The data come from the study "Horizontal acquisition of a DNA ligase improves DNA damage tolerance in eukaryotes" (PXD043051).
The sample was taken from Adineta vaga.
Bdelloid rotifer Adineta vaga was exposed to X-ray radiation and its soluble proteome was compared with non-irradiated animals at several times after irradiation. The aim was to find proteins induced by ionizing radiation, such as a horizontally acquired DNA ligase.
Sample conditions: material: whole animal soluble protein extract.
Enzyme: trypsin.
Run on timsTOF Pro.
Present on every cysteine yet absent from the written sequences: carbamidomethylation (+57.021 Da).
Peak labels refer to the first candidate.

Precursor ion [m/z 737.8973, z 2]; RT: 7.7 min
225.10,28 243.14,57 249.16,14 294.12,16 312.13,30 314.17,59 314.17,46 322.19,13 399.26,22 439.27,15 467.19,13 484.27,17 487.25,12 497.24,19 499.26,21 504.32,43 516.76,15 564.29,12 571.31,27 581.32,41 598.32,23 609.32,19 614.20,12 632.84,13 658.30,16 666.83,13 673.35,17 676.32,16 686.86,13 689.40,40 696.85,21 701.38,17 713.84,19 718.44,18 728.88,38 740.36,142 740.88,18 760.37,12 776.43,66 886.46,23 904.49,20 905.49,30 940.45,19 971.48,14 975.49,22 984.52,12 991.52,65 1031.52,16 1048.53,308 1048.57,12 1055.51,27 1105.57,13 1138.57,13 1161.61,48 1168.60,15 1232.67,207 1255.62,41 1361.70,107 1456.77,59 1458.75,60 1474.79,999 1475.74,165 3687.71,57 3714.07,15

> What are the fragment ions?
- 504.32: y(4)
- 689.40: y(6)
- 776.43: y(7)
- 904.49: y(8)
- 991.52: y(9)
- 1048.53: y(10)
- 1161.61: y(11)
- 581.32: y(11)++
- 1232.67: y(12)
- 1361.70: y(13)
- 243.14: b(2)
- 314.17: b(3)
- 484.27: b(5)
- 571.31: b(6)
- 971.48: b(10)
- 886.46: y(8)-H2O
- 487.25: y(9)-H2O++
- 1031.52: y(10)-NH3
- 1055.51: b(11)-NH3
- 728.88: prec-H2O++
- 1474.79: prec

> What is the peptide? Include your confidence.
IEALGSQSGQTQKK
Match confidence: confident
Other possibilities: none in contention